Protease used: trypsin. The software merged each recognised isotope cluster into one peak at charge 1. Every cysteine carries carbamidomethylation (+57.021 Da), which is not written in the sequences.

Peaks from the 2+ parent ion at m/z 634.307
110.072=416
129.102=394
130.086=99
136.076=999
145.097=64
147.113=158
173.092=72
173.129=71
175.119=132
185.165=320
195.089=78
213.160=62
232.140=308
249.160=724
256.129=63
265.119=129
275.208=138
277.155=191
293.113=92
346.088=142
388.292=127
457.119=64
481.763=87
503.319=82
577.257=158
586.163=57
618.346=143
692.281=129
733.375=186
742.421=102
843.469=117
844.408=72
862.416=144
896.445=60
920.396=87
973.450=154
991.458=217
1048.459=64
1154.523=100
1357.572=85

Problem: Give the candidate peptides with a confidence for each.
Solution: LYEEN(+0.98)DDLKK
ID confidence: confident

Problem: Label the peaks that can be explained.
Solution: 129.102 = y1-H2O; 130.086 = y1-NH3; 136.076 = imm Y; 147.113 = y1; 249.160 = a2; 265.119 = int. YE-CO; 275.208 = y2; 277.155 = b2; 293.113 = int. YE; 346.088 = int. N(+0.98)DD; 388.292 = y3; 503.319 = y4; 618.346 = y5; 733.375 = y6; 844.408 = y7-H2O; 862.416 = y7; 973.450 = y8-H2O; 991.458 = y8; 1154.523 = y9

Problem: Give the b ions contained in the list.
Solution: b2.

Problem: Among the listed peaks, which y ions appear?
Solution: y1, y2, y3, y4, y5, y6, y7, y8 and y9.

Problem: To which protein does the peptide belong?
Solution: Lamin-C (LOC118270530, A0A2H1V9Y5, Spodoptera frugiperda), residues 134 to 143 (other genes whose proteins hold it: 2).

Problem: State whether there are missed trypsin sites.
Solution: 1 skipped, after K9.